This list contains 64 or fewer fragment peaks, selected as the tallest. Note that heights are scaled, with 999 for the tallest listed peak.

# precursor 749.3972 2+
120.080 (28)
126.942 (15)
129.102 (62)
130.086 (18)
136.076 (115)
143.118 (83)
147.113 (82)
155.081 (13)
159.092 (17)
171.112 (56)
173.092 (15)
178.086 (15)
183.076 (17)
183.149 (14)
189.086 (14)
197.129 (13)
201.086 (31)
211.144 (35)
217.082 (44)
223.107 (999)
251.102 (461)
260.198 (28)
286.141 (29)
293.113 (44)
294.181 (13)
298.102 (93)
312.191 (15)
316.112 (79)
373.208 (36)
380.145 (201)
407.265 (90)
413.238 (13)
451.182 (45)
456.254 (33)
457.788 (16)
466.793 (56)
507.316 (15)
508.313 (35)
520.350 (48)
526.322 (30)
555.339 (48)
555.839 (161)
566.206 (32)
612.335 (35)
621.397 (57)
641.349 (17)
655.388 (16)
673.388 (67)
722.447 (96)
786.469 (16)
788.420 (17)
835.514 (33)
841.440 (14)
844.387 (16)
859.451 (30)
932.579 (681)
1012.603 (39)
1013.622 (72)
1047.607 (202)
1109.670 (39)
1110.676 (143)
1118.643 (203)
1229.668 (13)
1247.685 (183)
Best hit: SYEADPLTTLFIK (99%)
Modified residues: none
Formula: C70H108N14O22
Calculated monoisotopic mass: 1496.7763 Da
Precursor mass error: +2.4 ppm
Intensity explained: 79%
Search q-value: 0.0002
Precursor neutral mass: 1496.780 Da
Residues the ladder does not order: S1-Y2, P6-L7
Marked peaks: 120.080 (immonium F), 129.102 (y1-H2O), 130.086 (y1-NH3), 136.076 (immonium Y), 147.113 (y1), 173.092 (int EA-CO), 183.076 (int EA-H2O), 183.149 (int PL-CO), 201.086 (int EA), 211.144 (int PL), 223.107 (a2), 251.102 (b2), 260.198 (y2), 293.113 (int YE), 294.181 (int PLT-H2O), 298.102 (int EAD-H2O), 312.191 (int PLT), 316.112 (int EAD), 380.145 (b3), 407.265 (y3), 413.238 (int PLTT), 451.182 (b4), 457.788 (y8-H2O^2), 466.793 (y8^2), 520.350 (y4), 526.322 (int PLTTL), 566.206 (b5), 621.397 (y5), 673.388 (int PLTTLF), 722.447 (y6), 932.579 (y8), 1047.607 (y9), 1118.643 (y10), 1229.668 (y11-H2O), 1247.685 (y11)

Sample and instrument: Digestion enzyme: trypsin. Precursors were fragmented using HCD.